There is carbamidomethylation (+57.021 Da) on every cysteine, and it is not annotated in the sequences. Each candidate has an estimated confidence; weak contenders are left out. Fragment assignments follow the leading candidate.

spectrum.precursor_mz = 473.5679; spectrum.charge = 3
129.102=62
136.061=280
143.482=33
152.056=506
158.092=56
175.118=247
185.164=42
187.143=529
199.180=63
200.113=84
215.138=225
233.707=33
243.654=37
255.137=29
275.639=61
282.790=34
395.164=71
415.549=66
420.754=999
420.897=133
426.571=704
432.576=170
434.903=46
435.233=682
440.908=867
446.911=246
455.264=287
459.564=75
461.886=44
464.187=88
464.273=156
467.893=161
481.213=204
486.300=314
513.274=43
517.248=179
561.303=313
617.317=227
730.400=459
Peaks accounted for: -
Match: no confident match

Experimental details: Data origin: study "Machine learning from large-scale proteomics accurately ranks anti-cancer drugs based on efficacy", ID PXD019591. The material is from Homo sapiens. Experimental condition: material: cancer cell line. Proteins were subjected to digestion with trypsin. MS/MS acquired on Q Exactive Plus.